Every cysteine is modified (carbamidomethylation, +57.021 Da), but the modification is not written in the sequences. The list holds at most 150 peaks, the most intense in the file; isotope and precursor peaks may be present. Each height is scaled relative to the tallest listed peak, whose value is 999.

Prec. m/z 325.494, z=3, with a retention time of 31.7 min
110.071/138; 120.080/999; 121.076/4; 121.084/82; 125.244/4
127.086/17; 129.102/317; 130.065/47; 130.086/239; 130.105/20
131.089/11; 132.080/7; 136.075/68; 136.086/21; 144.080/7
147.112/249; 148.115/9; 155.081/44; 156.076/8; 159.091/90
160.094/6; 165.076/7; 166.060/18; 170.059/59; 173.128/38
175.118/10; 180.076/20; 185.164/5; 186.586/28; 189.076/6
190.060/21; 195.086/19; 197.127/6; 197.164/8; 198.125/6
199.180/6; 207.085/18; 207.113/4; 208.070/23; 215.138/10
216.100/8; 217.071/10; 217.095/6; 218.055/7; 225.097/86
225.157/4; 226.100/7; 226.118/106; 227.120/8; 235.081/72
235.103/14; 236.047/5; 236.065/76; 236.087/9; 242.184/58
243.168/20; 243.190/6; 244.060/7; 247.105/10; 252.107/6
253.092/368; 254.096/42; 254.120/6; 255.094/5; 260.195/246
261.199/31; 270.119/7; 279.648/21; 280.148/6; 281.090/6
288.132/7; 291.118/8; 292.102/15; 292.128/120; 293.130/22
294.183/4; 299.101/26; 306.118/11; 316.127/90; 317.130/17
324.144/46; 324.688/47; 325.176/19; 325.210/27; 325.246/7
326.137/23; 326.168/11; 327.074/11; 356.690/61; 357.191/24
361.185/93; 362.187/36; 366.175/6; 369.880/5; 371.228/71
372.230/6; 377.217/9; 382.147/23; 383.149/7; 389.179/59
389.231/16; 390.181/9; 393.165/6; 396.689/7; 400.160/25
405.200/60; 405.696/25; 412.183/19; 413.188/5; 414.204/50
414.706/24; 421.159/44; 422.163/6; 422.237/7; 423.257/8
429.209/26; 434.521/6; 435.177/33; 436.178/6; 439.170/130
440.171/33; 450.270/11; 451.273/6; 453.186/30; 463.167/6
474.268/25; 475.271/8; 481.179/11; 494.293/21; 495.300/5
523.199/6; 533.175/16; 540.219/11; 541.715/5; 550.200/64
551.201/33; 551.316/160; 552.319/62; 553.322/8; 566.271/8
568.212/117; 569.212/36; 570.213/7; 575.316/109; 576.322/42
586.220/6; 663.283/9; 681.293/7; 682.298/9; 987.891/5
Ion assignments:
147.112 → y1
260.195 → y2
575.316 → y4
356.690 → y5(2+)
414.204 → y6(2+)
400.160 → b3
129.102 → y1-H2O
130.086 → y1-NH3
242.184 → y2-H2O
243.168 → y2-NH3
371.228 → y3-H2O
279.648 → y4-NH3(2+)
405.200 → y6-H2O(2+)
382.147 → b3-H2O
235.103 → a2
225.097 → internal N(+0.98)H-CO
253.092 → internal N(+0.98)H
288.132 → internal WE-CO
316.127 → internal WE
324.144 → internal HW
429.209 → internal WEL
435.177 → internal HWE-H2O
439.170 → internal N(+0.98)HW
453.186 → internal HWE
566.271 → internal HWEL
568.212 → internal N(+0.98)HWE
110.071 → Imm-H
120.080 → Imm-F
159.091 → Imm-W
121.084 → Imm-F M+1
130.105 → y1-H2O M+1
131.089 → y1-NH3 M+1
148.115 → y1 M+1
160.094 → Imm-W M+1
226.100 → internal N(+0.98)H-CO M+1
243.190 → y2-H2O M+1
254.096 → internal N(+0.98)H M+1
261.199 → y2 M+1
280.148 → y4-NH3(2+) M+1
317.130 → internal WE M+1
357.191 → y5(2+) M+1
372.230 → y3-H2O M+1
383.149 → b3-H2O M+1
414.706 → y6(2+) M+1
436.178 → internal HWE-H2O M+1
440.171 → internal N(+0.98)HW M+1
569.212 → internal N(+0.98)HWE M+1
570.213 → internal N(+0.98)HWE M+2
576.322 → y4 M+1
Call: FN(+0.98)HWELK
Estimated confidence: very strong, 99%
Modified residues: deamidation on N2; Elemental formula: C47H63N11O12; Calculated monoisotopic mass: 973.4658 Da; Cleavages seen: 5 of 6; Source protein: Bifunctional glutamate/proline--tRNA ligase (EPRS1, P07814); Position in protein: 1355-1361; Neutral mass: 973.460 Da

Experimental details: Organism: Homo sapiens. The peptides come from proteins digested with trypsin. How were the ions fragmented? By HCD.